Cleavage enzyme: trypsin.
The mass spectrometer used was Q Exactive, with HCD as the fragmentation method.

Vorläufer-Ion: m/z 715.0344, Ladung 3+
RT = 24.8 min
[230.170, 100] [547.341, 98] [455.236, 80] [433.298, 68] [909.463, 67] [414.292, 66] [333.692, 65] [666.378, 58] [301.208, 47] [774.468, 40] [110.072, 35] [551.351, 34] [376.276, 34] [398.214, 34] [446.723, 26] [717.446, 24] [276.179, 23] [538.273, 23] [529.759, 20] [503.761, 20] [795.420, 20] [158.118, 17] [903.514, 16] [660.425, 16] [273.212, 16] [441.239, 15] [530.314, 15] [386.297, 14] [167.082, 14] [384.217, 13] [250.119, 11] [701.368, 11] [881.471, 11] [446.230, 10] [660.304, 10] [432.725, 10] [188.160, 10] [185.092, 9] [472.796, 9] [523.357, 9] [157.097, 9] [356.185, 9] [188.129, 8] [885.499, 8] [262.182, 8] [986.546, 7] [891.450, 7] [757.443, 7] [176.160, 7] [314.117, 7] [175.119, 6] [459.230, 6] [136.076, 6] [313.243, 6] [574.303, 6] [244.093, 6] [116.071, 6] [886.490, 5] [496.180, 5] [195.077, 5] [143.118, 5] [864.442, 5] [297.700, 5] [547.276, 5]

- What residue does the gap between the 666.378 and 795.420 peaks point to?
  The distance between the peaks is 129.042, which fits the residue mass of glutamate (E), 129.043.

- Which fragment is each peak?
    376.28 y1 +K(+229.16)
  433.30 y2 +G
  547.34 y3 +N
  660.43 y4 +I
  717.45 y5 +G
  774.47 y6 +G
  903.51 y7 +E
  301.21 b1 +(+229.16)-A
  414.29 b2 +I
  551.35 b3 +H
  276.18 b3++
  666.38 b4 +D
  333.69 b4++
  795.42 b5 +E
  398.21 b5++
  909.46 b6 +N
  455.24 b6++
  503.76 b7++ +P
  547.28 b8++ +S
  530.31 y3-NH3
  757.44 y6-NH3
  885.50 y7-H2O
  886.49 y7-NH3
  986.55 y8-CH4SO
  891.45 b6-H2O
  446.23 b6-H2O++
  446.72 b6-NH3++
  538.27 b8-H2O++
  273.21 a1
  386.30 a2
  523.36 a3
  881.47 a6
  157.10 PS-CO internal
  167.08 PS-H2O internal
  185.09 PS internal
  244.09 EN internal
  496.18 HDEN internal
  110.07 imm(H)
  230.17 whole tag

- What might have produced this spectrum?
  (+229.16)-AIHDENPSM(+15.99)EGGINGK(+229.16)
ID confidence: 0.99
Next best: nothing close

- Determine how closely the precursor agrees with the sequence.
  Theoretical m/z 715.0333; mass error +1.5 ppm.

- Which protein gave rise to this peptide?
  DNA (cytosine-5)-methyltransferase 1 (Dnmt1, P13864), residues 447 to 462.

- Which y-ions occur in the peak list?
  y1, y2, y3, y4, y5, y6 and y7.